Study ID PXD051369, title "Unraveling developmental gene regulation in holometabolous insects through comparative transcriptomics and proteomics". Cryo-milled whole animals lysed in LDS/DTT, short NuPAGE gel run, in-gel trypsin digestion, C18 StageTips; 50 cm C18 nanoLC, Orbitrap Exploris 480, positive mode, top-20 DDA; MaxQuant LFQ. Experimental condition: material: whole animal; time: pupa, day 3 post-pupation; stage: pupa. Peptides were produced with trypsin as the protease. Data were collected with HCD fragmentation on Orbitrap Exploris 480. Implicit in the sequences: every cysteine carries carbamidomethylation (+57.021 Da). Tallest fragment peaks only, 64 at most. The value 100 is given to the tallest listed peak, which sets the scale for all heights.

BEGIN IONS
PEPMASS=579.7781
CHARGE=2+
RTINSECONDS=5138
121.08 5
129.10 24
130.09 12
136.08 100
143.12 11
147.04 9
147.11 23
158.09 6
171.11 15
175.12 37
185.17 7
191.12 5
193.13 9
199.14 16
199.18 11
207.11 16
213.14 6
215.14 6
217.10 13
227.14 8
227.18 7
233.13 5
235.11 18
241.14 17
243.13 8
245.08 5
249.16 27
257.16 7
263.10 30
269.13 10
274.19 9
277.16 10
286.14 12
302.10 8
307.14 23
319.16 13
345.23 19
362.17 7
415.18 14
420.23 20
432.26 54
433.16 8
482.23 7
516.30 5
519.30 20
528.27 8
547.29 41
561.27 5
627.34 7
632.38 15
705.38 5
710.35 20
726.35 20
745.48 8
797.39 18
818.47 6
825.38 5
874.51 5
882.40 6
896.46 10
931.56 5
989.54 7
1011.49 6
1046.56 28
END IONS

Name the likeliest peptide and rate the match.
- FDVAFPYGDK 0.99

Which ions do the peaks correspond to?
y1-H2O 129.10
y1-NH3 130.09
imm. Y 136.08
y1 147.11
a2 235.11
b2 263.10
y3 319.16
b3 362.17
y4 482.23
y5-H2O 561.27
y6 726.35
y7 797.39
y8 896.46
y9 1011.49
Probable second peptide in the scan: IGDELIVLCK/2 at m/z 580.32, with b2 171.11, b3 286.14, y2 307.14, b4 415.18, y3 420.23, y4 519.30, b5 528.27, y5 632.38, y7 874.51, y8 989.54, y9 1046.56